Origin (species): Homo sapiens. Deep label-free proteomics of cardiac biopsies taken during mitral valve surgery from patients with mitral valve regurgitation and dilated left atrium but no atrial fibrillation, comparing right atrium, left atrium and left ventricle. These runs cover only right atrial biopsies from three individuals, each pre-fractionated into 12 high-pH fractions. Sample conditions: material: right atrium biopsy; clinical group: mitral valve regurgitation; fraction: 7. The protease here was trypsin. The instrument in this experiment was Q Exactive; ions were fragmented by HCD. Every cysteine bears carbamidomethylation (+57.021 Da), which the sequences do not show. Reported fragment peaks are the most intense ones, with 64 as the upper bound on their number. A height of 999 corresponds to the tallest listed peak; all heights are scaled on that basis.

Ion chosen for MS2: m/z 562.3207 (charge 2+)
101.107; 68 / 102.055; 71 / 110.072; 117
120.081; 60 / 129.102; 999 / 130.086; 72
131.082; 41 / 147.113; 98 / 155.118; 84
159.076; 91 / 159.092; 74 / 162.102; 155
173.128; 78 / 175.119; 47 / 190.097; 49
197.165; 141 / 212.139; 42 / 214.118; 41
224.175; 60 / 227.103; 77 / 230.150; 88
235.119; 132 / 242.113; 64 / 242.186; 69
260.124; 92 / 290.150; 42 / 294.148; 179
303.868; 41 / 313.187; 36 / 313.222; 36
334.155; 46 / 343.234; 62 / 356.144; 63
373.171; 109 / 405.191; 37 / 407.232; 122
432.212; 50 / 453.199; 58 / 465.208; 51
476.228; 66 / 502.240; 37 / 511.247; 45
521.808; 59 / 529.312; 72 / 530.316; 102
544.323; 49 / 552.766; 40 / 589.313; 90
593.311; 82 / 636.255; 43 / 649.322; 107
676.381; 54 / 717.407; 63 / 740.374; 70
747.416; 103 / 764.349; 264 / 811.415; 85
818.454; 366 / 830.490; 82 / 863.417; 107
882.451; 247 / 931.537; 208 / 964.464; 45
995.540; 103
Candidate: KLAAFWLM(+15.99)K
Confidence: confident, 99%
Other contenders: none
Modifications: oxidation on M8 | Explained intensity: 59% | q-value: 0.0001 | Protein: Regulator of microtubule dynamics protein 1 (RMDN1, Q96DB5) | Location: 277-285 | Stretches of unproven order: none
Labelled peaks: 129.10 [y_1-H2O+]; 818.45 [y_7-CH4SO+]; 882.45 [y_7+]; 931.54 [y_8-CH4SO+]; 294.15 [y_2+]; 407.23 [y_3+]; 995.54 [y_8+]; 747.42 [y_6-CH4SO+]; 530.32 [parent-CH4SO++]; 147.11 [y_1+]; 230.15 [y_2-CH4SO+]; 811.42 [y_6+]; 830.49 [b_7+]; 593.31 [y_4+]; 159.09 [W immonium]; 130.09 [y_1-NH3+]; 529.31 [y_4-CH4SO+]; 740.37 [y_5+]; 242.19 [b_2+]; 101.11 [a_1+]; 476.23 [int AAFW]; 717.41 [b_6+]; 343.23 [y_3-CH4SO+]; 120.08 [F immonium]; 224.18 [b_2-H2O+]; 676.38 [y_5-CH4SO+]; 290.15 [int AAF]; 405.19 [int AFW]; 313.22 [b_3+]